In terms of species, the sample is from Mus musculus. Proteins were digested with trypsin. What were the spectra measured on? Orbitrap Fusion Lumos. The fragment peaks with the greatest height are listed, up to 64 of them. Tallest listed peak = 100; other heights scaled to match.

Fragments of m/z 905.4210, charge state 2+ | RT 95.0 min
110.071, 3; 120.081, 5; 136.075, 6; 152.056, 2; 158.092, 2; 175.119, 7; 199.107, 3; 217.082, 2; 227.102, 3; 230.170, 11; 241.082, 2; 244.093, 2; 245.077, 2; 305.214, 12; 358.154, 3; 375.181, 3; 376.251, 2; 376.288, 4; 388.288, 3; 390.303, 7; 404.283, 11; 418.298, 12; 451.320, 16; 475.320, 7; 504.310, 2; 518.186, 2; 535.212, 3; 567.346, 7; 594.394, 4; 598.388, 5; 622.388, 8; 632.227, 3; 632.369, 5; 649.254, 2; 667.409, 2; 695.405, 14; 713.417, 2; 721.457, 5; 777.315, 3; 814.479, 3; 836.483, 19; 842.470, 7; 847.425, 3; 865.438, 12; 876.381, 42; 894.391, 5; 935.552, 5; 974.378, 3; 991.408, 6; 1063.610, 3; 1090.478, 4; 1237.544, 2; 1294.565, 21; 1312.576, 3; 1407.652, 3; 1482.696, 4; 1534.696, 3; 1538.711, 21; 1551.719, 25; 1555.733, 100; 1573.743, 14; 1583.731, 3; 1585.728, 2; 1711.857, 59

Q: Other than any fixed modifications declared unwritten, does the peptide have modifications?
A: Yes, a TMTpro tag on the N-terminus, carbamidomethylation on C9 and phosphorylation on S11.

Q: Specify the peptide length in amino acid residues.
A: It has 12 residues.

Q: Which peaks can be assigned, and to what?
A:
y1 +R: 175.119
b1 +[TMTpro]-L: 418.298
b2 +G: 475.320
b3 +F: 622.388
b4 +V: 721.457
b5 +D: 836.483
b6 +V: 935.552
b7 +Q: 1063.610
y1-NH3: 158.092
y3-H3PO4: 375.181
y4-H3PO4: 535.212
y5-H3PO4: 649.254
y6-H3PO4: 777.315
y7-H3PO4: 876.381
y8-H3PO4: 991.408
y9-H3PO4: 1090.478
y10-H3PO4: 1237.544
y11-H3PO4: 1294.565
a1: 390.303
a3: 594.394
imm(F): 120.081
whole tag: 305.214

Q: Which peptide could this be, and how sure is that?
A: [TMTpro]-LGFVDVQNC[Carbamidomethyl]MS[Phospho]R - 99%

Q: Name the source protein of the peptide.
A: Inositol 1,4,5-trisphosphate-gated calcium channel ITPR3 (Itpr3, P70227), residues 2659 to 2670.

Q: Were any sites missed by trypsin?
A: No missed cleavages.